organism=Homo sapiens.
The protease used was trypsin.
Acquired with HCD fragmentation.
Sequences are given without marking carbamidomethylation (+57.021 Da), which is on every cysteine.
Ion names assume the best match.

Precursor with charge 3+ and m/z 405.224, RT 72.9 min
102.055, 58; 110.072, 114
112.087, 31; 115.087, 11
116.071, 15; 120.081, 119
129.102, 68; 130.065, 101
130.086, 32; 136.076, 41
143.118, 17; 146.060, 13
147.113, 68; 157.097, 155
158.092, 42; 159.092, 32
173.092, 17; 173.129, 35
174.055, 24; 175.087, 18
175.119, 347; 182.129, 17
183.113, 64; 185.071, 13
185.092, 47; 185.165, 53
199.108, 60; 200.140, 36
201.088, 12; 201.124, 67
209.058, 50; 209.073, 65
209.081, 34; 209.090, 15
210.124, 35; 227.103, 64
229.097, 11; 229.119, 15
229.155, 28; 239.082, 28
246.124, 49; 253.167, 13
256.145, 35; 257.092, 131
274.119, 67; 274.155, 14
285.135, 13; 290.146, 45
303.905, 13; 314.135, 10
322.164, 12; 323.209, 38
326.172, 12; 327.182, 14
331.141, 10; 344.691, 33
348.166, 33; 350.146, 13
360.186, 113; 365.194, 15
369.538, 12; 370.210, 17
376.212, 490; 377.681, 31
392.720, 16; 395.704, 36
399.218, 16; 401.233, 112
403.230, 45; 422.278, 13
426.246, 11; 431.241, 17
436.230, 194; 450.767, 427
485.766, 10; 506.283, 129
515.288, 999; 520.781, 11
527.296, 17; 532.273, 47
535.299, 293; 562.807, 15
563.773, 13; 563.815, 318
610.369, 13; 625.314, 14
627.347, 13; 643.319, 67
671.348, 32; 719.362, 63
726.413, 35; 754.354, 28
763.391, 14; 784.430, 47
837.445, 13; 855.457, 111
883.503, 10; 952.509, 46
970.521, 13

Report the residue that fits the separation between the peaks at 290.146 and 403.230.
Gap 113.084: leucine or isoleucine (L/I), residue mass 113.084.

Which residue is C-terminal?
Arginine, i.e. R.

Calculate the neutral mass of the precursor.
The neutral mass is 1212.650 Da, from (m/z − 1.00728) × 3.

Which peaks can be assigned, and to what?
175.119 [y_1] | 290.146 [y_2] | 403.230 [y_3] | 532.273 [y_4] | 344.691 [y_5^2] | 401.233 [y_6^2] | 450.767 [y_7^2] | 515.288 [y_8^2] | 563.815 [y_9^2] | 376.212 [y_9^3] | 185.092 [b_2] | 314.135 [b_3] | 158.092 [y_1-NH3] | 671.348 [y_5-NH3] | 784.430 [y_6-NH3] | 392.720 [y_6-NH3^2] | 883.503 [y_7-NH3] | 506.283 [y_8-H2O^2] | 157.097 [a_2] | 399.218 [p-H2O^3] | 199.108 [int(PE-CO)] | 201.124 [int(EV-CO)] | 209.090 [int(PE-H2O)] | 227.103 [int(PE)] | 229.119 [int(EV)] | 326.172 [int(PEV)] | 102.055 [E immonium] | 112.087 [R-NH3 immonium]

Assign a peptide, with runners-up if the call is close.
1. SPEVLREIDR	0.99